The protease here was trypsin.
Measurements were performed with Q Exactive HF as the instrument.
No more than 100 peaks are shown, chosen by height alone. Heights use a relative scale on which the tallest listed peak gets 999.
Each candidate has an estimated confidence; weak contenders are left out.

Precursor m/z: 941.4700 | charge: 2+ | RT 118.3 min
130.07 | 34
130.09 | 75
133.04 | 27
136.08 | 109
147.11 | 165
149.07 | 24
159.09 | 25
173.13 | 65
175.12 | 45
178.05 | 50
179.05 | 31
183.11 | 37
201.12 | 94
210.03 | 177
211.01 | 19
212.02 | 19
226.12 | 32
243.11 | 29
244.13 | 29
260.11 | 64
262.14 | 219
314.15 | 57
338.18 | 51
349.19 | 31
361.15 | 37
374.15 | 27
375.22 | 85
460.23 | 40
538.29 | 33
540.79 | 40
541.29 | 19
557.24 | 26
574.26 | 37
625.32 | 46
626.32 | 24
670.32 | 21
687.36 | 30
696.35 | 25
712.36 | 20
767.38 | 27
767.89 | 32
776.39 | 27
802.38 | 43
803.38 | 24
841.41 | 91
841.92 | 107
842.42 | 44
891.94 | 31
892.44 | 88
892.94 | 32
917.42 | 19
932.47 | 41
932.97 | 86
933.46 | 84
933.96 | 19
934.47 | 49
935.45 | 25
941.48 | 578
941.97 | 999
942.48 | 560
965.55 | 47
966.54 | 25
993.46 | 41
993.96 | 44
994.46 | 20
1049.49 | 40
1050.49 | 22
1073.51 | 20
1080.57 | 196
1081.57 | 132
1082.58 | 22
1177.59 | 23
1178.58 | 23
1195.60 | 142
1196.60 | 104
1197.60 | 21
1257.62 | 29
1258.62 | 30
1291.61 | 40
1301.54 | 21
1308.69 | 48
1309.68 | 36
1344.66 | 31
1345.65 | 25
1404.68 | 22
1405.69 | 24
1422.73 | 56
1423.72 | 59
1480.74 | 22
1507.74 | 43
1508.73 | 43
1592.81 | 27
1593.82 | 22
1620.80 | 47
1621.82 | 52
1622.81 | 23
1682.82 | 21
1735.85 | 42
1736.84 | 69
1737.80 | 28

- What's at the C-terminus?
  Lysine (K).

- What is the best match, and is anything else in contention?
  VTMQNLN[Deamidated]DRLASYLDK
Posterior probability: 0.99

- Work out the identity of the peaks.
  130.09 [y1-NH3], 136.08 [imm Y], 147.11 [y1], 173.13 [a2], 183.11 [b2-H2O], 201.12 [b2], 243.11 [QN internal], 244.13 [y2-H2O], 260.11 [MQ internal], 262.14 [y2], 314.15 [b3-H2O], 361.15 [TMQ internal], 374.15 [MQN internal], 375.22 [y3], 460.23 [b4], 538.29 [y4], 540.79 [y9^2], 541.29 [y9^2 isotope], 557.24 [b5-NH3], 574.26 [b5], 625.32 [y5], 670.32 [b6-NH3], 687.36 [b6], 696.35 [y6], 767.38 [y13-NH3^2], 767.89 [y13-NH3^2 isotope], 802.38 [b7], 803.38 [b7 isotope], 841.41 [y14^2], 841.92 [y14^2 isotope], 842.42 [y14^2 2nd isotope], 891.94 [y15^2], 917.42 [b8], 932.47 [parent-H2O^2], 932.97 [parent-NH3^2], 933.46 [parent-NH3^2 isotope], 933.96 [parent-NH3^2 2nd isotope], 941.48 [parent^2], 941.97 [parent^2 isotope], 942.48 [parent^2 2nd isotope], 965.55 [y8], 966.54 [y8 isotope], 1073.51 [b9], 1080.57 [y9], 1081.57 [y9 isotope], 1082.58 [y9 2nd isotope], 1177.59 [y10-H2O], 1178.58 [y10-NH3], 1195.60 [y10], 1196.60 [y10 isotope], 1197.60 [y10 2nd isotope], 1257.62 [b11], 1258.62 [b11 isotope], 1308.69 [y11], 1309.68 [y11 isotope], 1344.66 [b12], 1405.69 [y12-NH3], 1422.73 [y12], 1507.74 [b13], 1508.73 [b13 isotope], 1592.81 [a14], 1593.82 [a14 isotope], 1620.80 [b14], 1621.82 [b14 isotope], 1622.81 [b14 2nd isotope], 1735.85 [b15], 1736.84 [b15 isotope]

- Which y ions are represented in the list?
  y1, y2, y3, y4, y5, y6, y8, y9, y10, y11, y12, y14 and y15.

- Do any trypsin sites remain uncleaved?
  1 in total, after R9.

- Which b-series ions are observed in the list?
  b2, b4, b5, b6, b7, b8, b9, b11, b12, b13, b14 and b15.

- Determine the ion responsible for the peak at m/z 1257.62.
  m/z 1257.62 represents b11, namely the first 11 residues (VTMQNLNDRLA), charge 1+.